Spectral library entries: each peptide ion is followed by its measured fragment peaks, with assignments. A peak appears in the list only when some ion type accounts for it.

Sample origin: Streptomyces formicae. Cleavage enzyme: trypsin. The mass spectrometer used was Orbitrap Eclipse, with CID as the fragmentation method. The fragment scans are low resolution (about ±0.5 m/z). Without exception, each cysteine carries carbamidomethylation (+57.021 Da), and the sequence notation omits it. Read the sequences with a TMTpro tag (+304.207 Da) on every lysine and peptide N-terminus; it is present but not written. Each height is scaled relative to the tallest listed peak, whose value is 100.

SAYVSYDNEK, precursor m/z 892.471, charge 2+
392.24 14 b1
451.31 27 y1
463.34 17 b2
562.41 7 y2-H2O
580.41 17 y2
598.26 7 a3
626.35 42 b3
676.38 6 y3-H2O
677.52 8 y3-NH3
694.45 98 y3
695.55 8 y3 13C
725.48 74 b4
809.46 24 y4
812.59 11 b5
883.44 40 p-H2O^2
957.59 11 b6-H2O
972.53 26 y5
975.52 15 b6
1059.51 100 y6
1090.52 96 b7
1158.62 41 y7
1159.62 9 y7 13C
1204.57 16 b8
1321.63 38 y8
1322.69 8 y8 13C
1333.62 37 b9
1392.72 26 y9
Match probability: 99%

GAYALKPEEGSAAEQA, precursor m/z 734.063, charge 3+
607.05 100 b6^2
719.90 2 b8^2
780.42 3 b5
784.46 6 b9^2
856.45 5 b11^2
891.96 11 b12^2
927.55 13 b13^2
988.43 21 y10
989.42 8 y10 13C
992.02 18 b14^2
Match probability: 99%

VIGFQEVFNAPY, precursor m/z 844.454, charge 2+
279.13 24 y2
350.17 2 y3
404.26 3 b1
464.17 2 y4
517.42 3 b2
594.25 3 y5-NH3
611.28 6 y5
978.55 4 b6
1077.61 16 b7
1078.57 2 b7 13C
1224.68 9 b8
1338.76 10 b9
1339.69 1 b9 13C
1409.82 100 b10
1410.78 12 b10 13C
Match probability: 99%